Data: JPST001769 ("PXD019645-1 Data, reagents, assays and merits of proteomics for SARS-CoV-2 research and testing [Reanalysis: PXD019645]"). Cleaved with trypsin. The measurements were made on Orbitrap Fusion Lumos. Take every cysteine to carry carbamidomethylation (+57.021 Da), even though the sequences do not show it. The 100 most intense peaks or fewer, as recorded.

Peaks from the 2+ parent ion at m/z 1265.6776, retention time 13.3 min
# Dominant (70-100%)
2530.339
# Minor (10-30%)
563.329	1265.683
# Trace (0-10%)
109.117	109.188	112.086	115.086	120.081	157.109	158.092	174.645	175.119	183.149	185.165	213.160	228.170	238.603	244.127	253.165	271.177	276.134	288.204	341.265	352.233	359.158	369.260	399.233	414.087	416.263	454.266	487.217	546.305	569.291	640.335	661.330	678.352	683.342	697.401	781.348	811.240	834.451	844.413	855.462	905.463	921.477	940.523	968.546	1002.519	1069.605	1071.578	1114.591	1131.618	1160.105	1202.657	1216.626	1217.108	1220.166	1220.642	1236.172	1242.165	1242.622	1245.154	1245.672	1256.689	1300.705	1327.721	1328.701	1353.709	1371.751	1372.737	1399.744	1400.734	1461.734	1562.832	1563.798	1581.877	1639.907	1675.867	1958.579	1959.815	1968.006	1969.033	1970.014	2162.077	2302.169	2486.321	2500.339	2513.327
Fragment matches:
y1	175.119
y2	288.204
y3	416.263
y4	563.329
y5	678.352
y7	834.451
y8	921.477
y10	1131.618
y11	1202.657
y13	1461.734
y15	1675.867
y21	2162.077
b2	213.160
b3	369.260
b7	697.401
b9	855.462
b10	968.546
b11	1069.605
b13	1328.701
b14	1399.744
b20	1968.006
y1-H2O	157.109
y1-NH3	158.092
y2-NH3	271.177
y3-NH3	399.233
y4-NH3	546.305
y5-NH3	661.330
y10-NH3	1114.591
b3-NH3	352.233
a2	185.165
a3	341.265
a13	1300.705
a14	1371.751
precursor-H2O²⁺	1256.689
precursor²⁺	1265.683
precursor	2530.339
Imm-R-NH3	112.086
Imm-F	120.081
Match: VLRPGSSASLTCVAPLSGVDFQLR (about even)
Neutral mass: 2529.341 Da